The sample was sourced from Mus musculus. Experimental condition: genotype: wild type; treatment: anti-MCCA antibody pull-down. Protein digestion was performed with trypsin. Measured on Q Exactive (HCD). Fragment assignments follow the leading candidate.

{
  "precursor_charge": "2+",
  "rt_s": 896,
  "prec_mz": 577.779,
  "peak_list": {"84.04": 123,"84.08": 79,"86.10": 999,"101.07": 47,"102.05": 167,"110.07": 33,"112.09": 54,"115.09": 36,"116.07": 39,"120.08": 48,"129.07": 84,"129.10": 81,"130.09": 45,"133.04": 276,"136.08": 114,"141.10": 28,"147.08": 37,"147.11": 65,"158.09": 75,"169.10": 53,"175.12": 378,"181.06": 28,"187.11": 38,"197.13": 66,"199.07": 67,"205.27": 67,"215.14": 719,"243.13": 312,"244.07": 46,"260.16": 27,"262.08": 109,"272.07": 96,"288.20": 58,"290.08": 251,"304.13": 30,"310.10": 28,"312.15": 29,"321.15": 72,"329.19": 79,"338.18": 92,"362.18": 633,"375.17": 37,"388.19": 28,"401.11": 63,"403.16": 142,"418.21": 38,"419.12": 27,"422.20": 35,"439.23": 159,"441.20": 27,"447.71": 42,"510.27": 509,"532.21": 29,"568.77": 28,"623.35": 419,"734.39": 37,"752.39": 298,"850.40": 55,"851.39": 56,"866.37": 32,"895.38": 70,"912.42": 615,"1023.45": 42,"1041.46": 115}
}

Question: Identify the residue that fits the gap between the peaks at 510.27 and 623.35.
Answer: The gap equals 113.08 and corresponds to leucine or isoleucine (L/I), which has a residue mass of 113.08.

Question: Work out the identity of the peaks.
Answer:
y1: 175.12
y2: 338.18
y3: 439.23
y4: 510.27
y5: 623.35
y6: 752.39
y7: 912.42
y8: 1041.46
b2: 243.13
b3: 403.16
b4: 532.21
y1-NH3: 158.09
y2-NH3: 321.15
y3-NH3: 422.20
y6-H2O: 734.39
y7-H2O^2: 447.71
y8-H2O: 1023.45
a2: 215.14
a3: 375.17
parent-H2O^2: 568.77
internal EC[Carbamidomethyl]-CO: 262.08
internal EC[Carbamidomethyl]-H2O: 272.07
internal EC[Carbamidomethyl]: 290.08
internal EC[Carbamidomethyl]E-H2O: 401.11
internal EC[Carbamidomethyl]E: 419.12
immonium E-H2O: 84.04
immonium L/I: 86.10
immonium E: 102.05
immonium R-NH3: 112.09
immonium C(cam): 133.04
immonium Y: 136.08

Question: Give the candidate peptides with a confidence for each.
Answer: LEC[Carbamidomethyl]EIATYR
Est. probability: 99%